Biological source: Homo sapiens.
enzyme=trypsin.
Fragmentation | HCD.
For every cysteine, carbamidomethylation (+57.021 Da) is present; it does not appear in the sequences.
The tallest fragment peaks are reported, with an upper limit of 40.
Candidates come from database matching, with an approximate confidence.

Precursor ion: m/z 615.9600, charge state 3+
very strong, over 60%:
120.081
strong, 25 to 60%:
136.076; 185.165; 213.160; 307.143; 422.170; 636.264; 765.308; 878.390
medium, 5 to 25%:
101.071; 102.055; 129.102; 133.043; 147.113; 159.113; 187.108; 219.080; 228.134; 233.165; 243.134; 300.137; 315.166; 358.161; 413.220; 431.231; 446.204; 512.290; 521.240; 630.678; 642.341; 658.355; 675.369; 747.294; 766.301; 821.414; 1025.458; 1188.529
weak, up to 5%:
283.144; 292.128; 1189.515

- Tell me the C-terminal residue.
  Residue: lysine (K).

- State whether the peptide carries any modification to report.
  No.

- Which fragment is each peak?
  101.07,imm Q
102.06,imm E
120.08,imm F
129.10,y(1)-H2O
133.04,imm C(cam)
136.08,imm Y
147.11,y(1)
159.11,internal SV-CO
185.17,a(2)
187.11,internal SV
213.16,b(2)
219.08,internal MS
228.13,internal VQ
243.13,internal LE
292.13,internal QY
307.14,y(2)
315.17,internal SVQ
358.16,internal LED
413.22,b(4)-H2O
422.17,y(3)
431.23,b(4)
446.20,internal MSVQ
512.29,b(5)-H2O
521.24,y(4)
636.26,y(5)
658.36,b(6)
747.29,y(6)-H2O
765.31,y(6)
821.41,b(7)
878.39,y(7)
1025.46,y(8)
1188.53,y(9)

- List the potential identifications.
  1) VLMSVQYFLEDVDCK - 0.90